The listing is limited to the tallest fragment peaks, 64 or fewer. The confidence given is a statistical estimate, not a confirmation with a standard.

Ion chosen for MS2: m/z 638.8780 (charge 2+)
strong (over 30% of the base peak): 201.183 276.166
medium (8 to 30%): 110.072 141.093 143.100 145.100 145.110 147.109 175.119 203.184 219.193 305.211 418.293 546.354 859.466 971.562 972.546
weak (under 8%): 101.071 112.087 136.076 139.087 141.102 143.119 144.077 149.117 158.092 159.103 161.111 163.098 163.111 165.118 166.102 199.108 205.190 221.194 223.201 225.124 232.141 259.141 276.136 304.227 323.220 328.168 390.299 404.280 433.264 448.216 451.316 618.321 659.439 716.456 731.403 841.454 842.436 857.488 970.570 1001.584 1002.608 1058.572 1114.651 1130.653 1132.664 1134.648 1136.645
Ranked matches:
  (+304.21)-IQLGLGDTR (99%)
Modifications: an iTRAQ 8-plex tag on the N-terminus; Formula: C48[13C]7H97N16[15N]O17; Calculated mass: 1275.7454 Da; Error: -3.1 ppm; Intensity explained: 48%; Order taken from the database: G6-D7
Explained peaks: 101.071 immonium Q | 112.087 immonium R-NH3 | 158.092 y1-NH3+ | 175.119 y1+ | 259.141 y2-NH3+ | 276.166 y2+ | 305.211 intact tag | 390.299 a1+ | 418.293 b1+ | 448.216 y4+ | 546.354 b2+ | 618.321 y6+ | 659.439 b3+ | 716.456 b4+ | 731.403 y7+ | 841.454 y8-H2O+ | 842.436 y8-NH3+ | 859.466 y8+ | 1001.584 b7+

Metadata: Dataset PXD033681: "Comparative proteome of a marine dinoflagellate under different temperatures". Sample origin: Prorocentrum donghaiense. Sample details: material: cells; medium: K medium in filtered seawater (30 psu); itraq mix: 19, 22, 25 and 28 °C, two biological replicates each. Enzymatic digestion was performed using trypsin. Precursors were fragmented using HCD; instrument: Q Exactive.